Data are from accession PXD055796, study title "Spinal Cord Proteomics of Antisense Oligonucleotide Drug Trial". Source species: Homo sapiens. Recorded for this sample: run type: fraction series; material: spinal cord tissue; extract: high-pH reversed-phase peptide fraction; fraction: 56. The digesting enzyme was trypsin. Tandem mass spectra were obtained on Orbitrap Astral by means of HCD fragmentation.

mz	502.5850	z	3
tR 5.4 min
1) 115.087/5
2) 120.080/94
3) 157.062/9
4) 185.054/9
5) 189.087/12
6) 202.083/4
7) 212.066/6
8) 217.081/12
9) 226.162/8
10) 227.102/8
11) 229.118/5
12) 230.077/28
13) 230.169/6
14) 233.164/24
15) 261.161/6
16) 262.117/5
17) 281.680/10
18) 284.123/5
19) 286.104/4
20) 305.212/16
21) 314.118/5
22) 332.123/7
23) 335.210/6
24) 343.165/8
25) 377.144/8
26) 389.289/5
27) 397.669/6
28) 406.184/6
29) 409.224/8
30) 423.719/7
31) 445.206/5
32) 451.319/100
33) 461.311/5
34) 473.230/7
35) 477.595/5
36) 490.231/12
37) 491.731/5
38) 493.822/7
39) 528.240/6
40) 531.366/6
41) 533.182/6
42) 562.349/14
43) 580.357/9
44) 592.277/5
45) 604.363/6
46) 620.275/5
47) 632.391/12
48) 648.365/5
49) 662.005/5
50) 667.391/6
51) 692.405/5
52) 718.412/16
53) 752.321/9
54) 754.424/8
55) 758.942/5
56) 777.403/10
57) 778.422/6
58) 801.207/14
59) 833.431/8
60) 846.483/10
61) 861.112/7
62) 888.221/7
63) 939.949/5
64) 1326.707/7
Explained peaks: y1 +K[+304.2071] (451.319), y1++ (226.162), y2 +E (580.357), y3 +S (667.391), y4 +S (754.424), b2 +FL (261.161), b4 +DN (490.231), b6 +FD (752.321), y2-H2O (562.349), y2-H2O++ (281.680), b5-NH3 (620.275), a2 (233.164), internal SE-CO (189.087), internal DN-CO (202.083), internal SE (217.081), internal LD (229.118), internal DN (230.077), internal NF (262.117), internal DNF (377.144), immonium F (120.080), tag ion (305.212)
Call: FLDNFDSSEK[+304.2071]
Confidence in the match: confident, 99%
PTMs: a TMTpro tag on K10
Elemental formula: C61[13C]7H101N13[15N]2O23
Theoretical neutral mass: 1504.7370 Da
Precursor mass error: -2.6 ppm
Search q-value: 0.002
Taxon: Homo sapiens
Neutral mass: 1504.733 Da
Residues whose order the peaks leave open: F1-L2, D3-N4, F5-D6